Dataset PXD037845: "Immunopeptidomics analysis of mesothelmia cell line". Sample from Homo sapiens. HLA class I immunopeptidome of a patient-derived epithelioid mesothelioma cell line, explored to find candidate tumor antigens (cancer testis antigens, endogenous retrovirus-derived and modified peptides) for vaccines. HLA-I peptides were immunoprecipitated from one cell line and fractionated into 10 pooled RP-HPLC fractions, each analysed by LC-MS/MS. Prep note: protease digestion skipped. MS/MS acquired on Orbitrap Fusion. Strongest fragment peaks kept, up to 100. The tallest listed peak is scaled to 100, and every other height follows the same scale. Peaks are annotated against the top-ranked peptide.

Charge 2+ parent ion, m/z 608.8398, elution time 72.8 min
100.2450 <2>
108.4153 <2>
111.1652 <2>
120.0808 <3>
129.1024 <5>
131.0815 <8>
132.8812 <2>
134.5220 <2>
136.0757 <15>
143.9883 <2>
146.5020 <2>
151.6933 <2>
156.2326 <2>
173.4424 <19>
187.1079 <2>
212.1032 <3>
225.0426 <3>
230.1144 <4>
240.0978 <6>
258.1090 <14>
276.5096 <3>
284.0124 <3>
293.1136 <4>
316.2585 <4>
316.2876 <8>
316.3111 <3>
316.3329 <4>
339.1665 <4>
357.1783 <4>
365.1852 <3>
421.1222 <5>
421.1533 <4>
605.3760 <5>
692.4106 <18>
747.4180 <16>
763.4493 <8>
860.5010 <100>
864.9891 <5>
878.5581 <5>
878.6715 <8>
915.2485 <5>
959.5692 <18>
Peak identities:
605.38  y(5)
692.41  y(6)
763.45  y(7)
860.50  y(8)
959.57  y(9)
258.11  b(2)
357.18  b(3)
240.10  b(2)-H2O
339.17  b(3)-H2O
230.11  a(2)
120.08  imm F
What it could be:
1) QEVPASGLFRI: 99%
Modifications: none
Error: +3.2 ppm
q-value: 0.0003
Species: Homo sapiens
Residues the ladder does not order: Q1-E2, G7-I11